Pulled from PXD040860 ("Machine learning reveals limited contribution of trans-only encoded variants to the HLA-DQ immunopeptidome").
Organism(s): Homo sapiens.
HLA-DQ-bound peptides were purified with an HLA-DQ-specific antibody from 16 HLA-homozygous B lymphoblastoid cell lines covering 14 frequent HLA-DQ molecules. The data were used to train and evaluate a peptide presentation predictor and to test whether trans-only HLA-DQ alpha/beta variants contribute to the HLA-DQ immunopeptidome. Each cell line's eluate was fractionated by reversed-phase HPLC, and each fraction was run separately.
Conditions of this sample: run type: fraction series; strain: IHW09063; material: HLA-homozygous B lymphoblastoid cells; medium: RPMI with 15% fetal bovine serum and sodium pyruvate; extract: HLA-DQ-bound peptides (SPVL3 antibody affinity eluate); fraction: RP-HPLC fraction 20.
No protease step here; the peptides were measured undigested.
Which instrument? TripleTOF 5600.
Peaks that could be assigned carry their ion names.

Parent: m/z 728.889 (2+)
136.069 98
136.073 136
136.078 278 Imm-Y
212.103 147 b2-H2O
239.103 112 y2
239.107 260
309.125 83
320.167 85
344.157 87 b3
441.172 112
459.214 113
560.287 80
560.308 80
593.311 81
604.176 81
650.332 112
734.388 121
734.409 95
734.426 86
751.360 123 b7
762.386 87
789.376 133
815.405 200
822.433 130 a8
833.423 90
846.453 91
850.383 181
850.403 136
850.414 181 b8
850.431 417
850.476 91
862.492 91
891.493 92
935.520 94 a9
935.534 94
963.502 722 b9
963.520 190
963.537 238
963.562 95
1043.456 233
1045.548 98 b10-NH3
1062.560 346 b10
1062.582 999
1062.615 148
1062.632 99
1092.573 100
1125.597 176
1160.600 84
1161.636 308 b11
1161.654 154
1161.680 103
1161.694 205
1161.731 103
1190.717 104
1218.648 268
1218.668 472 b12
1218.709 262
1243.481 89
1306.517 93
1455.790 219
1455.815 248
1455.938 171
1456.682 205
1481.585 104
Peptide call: TQNVNHGVLVVGYG
Certainty: 99%
Modified residues: none; Elemental formula: C64H101N19O20; Monoisotopic mass: 1455.7470 Da; Share of listed intensity explained: 28%; Bonds covered: 7 of 13; Source protein: Cathepsin S (CTSS, P25774); Species: Homo sapiens; Observed mass: 1455.763 Da